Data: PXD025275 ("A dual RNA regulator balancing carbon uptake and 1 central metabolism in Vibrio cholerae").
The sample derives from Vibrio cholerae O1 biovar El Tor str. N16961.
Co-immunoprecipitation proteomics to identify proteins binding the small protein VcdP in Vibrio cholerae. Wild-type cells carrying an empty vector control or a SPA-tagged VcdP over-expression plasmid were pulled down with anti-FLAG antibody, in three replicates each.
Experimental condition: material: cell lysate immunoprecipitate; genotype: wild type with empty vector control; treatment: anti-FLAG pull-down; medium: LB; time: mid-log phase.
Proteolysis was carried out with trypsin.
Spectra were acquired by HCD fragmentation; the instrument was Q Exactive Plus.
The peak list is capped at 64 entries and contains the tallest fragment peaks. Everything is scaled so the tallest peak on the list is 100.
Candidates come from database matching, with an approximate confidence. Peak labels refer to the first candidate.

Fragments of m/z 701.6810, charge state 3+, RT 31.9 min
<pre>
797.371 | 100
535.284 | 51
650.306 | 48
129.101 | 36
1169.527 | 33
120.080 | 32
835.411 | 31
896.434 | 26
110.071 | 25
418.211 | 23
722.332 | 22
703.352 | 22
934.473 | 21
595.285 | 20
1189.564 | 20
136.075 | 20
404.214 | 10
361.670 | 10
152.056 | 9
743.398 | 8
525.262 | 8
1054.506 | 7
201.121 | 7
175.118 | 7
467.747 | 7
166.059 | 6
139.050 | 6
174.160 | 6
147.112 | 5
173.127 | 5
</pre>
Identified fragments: 797.371 [y7] | 535.284 [y5] | 650.306 [y6] | 1169.527 [y11] | 120.080 [imm. F] | 835.411 [b7] | 896.434 [y8] | 110.071 [imm. H] | 418.211 [b7²⁺] | 722.332 [b6] | 934.473 [b8] | 595.285 [b11-H2O²⁺] | 1189.564 [b11-H2O] | 136.075 [imm. Y] | 361.670 [b6²⁺] | 525.262 [b9²⁺] | 1054.506 [y10] | 201.121 [TV internal] | 175.118 [y1] | 467.747 [b8²⁺] | 173.127 [TV-CO internal]
Proposed sequence: VHYHGQLVDGTVFDSSVSR - near certain
PTMs: none | Theoretical neutral mass: 2102.0181 Da | Bonds covered: 9 of 18 | Observed mass: 2102.021 Da | Order taken from the database: V1-Q6, G10-T11, S15-S18